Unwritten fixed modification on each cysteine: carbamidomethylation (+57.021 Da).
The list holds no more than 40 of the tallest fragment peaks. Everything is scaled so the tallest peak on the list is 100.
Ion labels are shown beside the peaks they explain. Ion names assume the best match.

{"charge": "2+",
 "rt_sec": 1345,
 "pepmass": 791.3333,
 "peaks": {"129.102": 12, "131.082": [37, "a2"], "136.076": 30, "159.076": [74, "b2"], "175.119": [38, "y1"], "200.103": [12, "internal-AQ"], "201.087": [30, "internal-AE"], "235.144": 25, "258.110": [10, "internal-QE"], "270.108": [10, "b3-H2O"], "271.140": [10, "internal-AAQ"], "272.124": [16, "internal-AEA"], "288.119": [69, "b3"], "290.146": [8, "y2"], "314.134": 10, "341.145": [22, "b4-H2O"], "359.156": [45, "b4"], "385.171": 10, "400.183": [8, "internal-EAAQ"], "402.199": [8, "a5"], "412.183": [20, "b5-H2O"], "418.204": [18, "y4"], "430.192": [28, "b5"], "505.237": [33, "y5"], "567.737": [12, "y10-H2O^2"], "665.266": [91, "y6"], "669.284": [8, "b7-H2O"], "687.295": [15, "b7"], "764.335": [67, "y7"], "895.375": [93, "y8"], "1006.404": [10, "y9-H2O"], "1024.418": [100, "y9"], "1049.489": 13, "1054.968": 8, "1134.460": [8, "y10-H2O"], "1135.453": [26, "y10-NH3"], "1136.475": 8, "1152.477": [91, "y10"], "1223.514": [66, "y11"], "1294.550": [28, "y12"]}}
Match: SAEAAQEMVCSGADR
Chance of being right: 99%
Mods: only the fixed ones | Precursor mass error: -2.4 ppm | Matched intensity: 91% | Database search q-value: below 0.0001 | Precursor neutral mass: 1580.652 Da | Residues the ladder does not order: S1-A2, G12-A13

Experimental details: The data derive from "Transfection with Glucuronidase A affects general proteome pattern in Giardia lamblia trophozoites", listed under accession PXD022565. Species of origin: Giardia duodenalis assemblage B. Recorded for this sample: strain: WBC6; material: trophozoites; genotype: wild type (untransfected); medium: modified TYI-S-33. Enzyme: trypsin. Recorded with HCD fragmentation (instrument: Q Exactive HF).